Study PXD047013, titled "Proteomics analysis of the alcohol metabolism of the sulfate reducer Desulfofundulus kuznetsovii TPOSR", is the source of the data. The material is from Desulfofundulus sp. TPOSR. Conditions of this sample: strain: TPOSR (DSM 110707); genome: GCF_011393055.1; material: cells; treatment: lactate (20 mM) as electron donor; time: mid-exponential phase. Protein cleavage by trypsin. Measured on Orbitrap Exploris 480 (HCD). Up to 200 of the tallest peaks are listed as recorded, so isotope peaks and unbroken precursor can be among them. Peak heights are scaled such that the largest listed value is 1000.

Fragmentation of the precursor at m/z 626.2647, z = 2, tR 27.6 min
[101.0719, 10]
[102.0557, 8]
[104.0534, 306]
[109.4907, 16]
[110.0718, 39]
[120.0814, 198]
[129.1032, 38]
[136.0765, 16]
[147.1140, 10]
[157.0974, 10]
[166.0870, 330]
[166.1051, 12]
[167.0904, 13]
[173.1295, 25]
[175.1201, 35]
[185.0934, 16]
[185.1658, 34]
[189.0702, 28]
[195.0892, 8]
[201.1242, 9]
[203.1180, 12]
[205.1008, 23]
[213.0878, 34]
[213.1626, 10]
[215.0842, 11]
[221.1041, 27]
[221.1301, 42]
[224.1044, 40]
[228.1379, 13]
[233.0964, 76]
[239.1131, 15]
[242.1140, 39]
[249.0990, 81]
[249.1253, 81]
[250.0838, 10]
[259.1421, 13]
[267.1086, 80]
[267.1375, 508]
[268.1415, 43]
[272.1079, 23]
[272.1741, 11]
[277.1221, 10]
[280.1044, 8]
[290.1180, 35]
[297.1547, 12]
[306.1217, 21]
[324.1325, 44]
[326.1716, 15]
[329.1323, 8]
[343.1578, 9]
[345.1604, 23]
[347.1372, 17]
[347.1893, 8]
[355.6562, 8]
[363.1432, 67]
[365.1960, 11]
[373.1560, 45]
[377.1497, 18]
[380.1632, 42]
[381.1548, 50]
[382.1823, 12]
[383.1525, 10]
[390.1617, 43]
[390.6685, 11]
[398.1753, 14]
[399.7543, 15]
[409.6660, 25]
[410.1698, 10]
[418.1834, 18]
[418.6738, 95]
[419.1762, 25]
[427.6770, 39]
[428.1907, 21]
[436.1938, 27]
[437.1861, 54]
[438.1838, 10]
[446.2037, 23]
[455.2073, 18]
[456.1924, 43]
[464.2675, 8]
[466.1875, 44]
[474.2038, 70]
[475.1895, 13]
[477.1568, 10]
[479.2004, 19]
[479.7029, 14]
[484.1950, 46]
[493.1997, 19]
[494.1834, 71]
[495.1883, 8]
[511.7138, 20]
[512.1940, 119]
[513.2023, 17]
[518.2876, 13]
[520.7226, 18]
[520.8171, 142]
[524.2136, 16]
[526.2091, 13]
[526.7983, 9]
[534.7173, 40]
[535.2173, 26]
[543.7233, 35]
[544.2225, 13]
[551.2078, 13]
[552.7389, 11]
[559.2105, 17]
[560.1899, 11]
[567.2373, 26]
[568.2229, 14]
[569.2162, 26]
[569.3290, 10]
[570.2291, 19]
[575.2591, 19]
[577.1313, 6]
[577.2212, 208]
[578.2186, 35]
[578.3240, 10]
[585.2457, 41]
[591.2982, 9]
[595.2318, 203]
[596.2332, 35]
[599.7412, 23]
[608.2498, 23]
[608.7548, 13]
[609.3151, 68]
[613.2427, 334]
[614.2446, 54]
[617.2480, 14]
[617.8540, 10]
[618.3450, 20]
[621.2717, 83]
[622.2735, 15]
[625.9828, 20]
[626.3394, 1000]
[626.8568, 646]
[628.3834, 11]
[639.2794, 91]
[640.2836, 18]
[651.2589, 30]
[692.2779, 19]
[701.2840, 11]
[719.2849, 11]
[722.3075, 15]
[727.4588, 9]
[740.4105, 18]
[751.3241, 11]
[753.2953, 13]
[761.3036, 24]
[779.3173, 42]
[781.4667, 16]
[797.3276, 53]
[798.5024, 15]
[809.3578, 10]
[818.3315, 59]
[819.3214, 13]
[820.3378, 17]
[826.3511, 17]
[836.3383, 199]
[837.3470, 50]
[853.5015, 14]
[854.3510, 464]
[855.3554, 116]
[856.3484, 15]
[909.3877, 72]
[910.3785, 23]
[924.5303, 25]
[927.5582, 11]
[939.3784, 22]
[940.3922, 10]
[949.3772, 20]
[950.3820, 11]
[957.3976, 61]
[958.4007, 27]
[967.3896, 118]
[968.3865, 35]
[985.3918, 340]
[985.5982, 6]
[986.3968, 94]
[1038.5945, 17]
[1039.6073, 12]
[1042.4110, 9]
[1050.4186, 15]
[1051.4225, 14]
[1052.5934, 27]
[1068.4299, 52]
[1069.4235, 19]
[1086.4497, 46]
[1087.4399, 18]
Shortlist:
#1 EHGGMTPSGMTF	very high
Formula: C52H78N14O18S2
Calculated monoisotopic mass: 1250.5060 Da
Error: +7.1 ppm
Share of listed intensity explained: 58%
Backbone bonds with an ion: 9 of 11
Neutral mass: 1250.515 Da
Fragment ions: a1 (102.0557); imm. M (104.0534); imm. H (110.0718); imm. F (120.0814); internal PS-CO (157.0974); y1 (166.0870); y1 13C (167.0904); internal PS (185.0934); internal GM (189.0702); internal HG (195.0892); internal MT-CO (205.1008); internal MT-H2O (215.0842); internal PSG-H2O (224.1044); internal MT (233.0964); a2 (239.1131); internal PSG (242.1140); b2-H2O (249.0990); y2-H2O (249.1253); b2 (267.1086); y2 (267.1375); y2 13C (268.1415); internal GMT-H2O (272.1079); internal GMT (290.1180); b3-H2O (306.1217); b3 (324.1325); internal GGMT (347.1372); b4-H2O (363.1432); internal PSGM (373.1560); internal SGMT (377.1497); y3-H2O (380.1632); b4 (381.1548); internal HGGM (383.1525); b8-H2O++ (390.1617); y3 (398.1753); b9-H2O++ (418.6738); b9-H2O++ 13C (419.1762); b9++ (427.6770); y4-H2O (437.1861); internal PSGMT (474.2038); b10-H2O++ (484.1950); b10++ (493.1997); b5-H2O (494.1834); b5-H2O 13C (495.1883); b5 (512.1940); b5 13C (513.2023); b11-H2O++ (534.7173); b11-H2O++ 13C (535.2173); b11++ (543.7233); b11++ 13C (544.2225); y11-H2O++ (552.7389); a6 (585.2457); b6-H2O (595.2318); b6-H2O 13C (596.2332); b6 (613.2427); b6 13C (614.2446); y6-H2O (621.2717); y6-H2O 13C (622.2735); y6 (639.2794); y6 13C (640.2836); b8-H2O (779.3173); b8 (797.3276); a9 (826.3511); b9-H2O (836.3383); b9-H2O 13C (837.3470); b9 (854.3510); b9 13C (855.3554); y9-H2O (910.3785); a10 (957.3976); a10 13C (958.4007); b10-H2O (967.3896); b10-H2O 13C (968.3865); b10 (985.3918); b10 13C (986.3968); b11-H2O (1068.4299)